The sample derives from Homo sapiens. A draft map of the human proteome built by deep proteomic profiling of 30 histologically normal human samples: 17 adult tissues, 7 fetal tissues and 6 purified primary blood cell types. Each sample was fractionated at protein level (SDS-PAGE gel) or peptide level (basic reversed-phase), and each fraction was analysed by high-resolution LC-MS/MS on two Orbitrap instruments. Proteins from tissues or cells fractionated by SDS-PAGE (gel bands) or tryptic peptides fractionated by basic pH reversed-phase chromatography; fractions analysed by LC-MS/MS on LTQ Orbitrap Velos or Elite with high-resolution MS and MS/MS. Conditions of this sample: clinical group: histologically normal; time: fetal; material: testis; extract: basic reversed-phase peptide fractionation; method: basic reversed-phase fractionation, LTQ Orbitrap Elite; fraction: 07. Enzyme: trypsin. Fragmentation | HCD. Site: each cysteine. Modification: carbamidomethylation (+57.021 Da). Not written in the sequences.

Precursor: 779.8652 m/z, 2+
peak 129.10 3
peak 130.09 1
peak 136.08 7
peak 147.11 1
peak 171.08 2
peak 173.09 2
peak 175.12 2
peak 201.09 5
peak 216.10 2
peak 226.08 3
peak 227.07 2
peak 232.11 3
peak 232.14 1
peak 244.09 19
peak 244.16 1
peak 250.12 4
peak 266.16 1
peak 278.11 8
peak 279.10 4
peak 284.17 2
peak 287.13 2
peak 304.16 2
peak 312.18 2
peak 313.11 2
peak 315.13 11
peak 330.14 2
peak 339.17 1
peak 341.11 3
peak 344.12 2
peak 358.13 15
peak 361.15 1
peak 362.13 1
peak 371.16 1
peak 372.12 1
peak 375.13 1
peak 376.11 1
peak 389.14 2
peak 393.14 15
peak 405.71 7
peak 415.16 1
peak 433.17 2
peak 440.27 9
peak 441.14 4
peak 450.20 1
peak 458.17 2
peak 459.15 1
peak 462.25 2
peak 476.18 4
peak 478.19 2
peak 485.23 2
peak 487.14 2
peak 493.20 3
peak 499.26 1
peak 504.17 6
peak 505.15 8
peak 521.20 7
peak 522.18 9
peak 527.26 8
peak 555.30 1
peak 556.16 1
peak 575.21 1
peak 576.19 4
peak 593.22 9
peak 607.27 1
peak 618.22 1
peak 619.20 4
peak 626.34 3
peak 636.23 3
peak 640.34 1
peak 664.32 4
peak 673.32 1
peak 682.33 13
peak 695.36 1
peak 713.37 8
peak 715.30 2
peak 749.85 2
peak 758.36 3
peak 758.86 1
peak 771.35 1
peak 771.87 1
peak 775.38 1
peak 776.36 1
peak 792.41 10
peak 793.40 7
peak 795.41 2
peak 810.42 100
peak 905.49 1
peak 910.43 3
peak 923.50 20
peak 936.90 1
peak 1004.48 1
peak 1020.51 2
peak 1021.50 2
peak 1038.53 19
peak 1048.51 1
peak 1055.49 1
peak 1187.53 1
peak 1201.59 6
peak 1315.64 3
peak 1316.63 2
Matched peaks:
y1 +K: 147.11
y2 +H: 284.17
y3 +R: 440.27
y4 +D: 555.30
y5 +A: 626.34
y6 +S: 713.37
y7 +P: 810.42
y7 2+: 405.71
y8 +I: 923.50
y8 2+: 462.25
y9 +D: 1038.53
y10 +Y: 1201.59
y11 +N: 1315.64
b2 +[Carbamyl]-AE: 244.09
b3 +N: 358.13
b4 +Y: 521.20
b5 +D: 636.23
y1-H2O: 129.10
y1-NH3: 130.09
y2-H2O: 266.16
y6-H2O: 695.36
y7-H2O: 792.41
y7-NH3: 793.40
y8-H2O: 905.49
y9-H2O: 1020.51
y9-NH3: 1021.50
b2-H2O: 226.08
b3-NH3: 341.11
b4-NH3: 504.17
b5-H2O: 618.22
b5-NH3: 619.20
a2: 216.10
a3: 330.14
a4: 493.20
precursor-NH3 2+: 771.35
internal NY-CO: 250.12
internal NY: 278.11
internal YD: 279.10
internal PSAD: 371.16
internal NYD: 393.14
internal ENYD: 522.18
internal PSADR: 527.26
internal PSADRH: 664.32
Y immonium: 136.08
Leading candidate: [Carbamyl]-AENYDIPSADRHK (0.99)
Calculated mass: 1557.7172 Da; Bond coverage: 11 of 12; From protein: Ubiquitin-like modifier-activating enzyme 1 (UBA1, P22314); Location: 870-882; Protein's organism: Homo sapiens